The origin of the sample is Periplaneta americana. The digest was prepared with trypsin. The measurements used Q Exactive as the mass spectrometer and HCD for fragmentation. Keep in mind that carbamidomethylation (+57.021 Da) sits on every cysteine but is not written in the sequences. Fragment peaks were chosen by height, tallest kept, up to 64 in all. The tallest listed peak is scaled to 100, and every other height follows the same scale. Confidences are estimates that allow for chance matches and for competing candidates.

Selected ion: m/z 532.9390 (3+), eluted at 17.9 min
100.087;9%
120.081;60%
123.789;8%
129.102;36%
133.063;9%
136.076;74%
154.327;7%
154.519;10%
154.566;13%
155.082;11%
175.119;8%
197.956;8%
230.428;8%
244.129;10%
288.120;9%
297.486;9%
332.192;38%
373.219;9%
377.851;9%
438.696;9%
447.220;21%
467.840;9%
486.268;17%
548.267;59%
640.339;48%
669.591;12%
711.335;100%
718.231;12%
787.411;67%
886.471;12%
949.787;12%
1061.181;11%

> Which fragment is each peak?
- y3 +ANK, 332.19
- y4 +D, 447.22
- y5 +T, 548.27
- y6 +Y, 711.34
- b5, 486.27
- b7 +PG, 640.34
- b8 +F, 787.41
- b9 +V, 886.47
- y1-H2O, 129.10
- y2-NH3, 244.13
- internal PG, 155.08
- internal TDA, 288.12
- immonium F, 120.08
- immonium Y, 136.08

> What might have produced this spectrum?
{"KTGQAPGFVYTDANK": 0.99}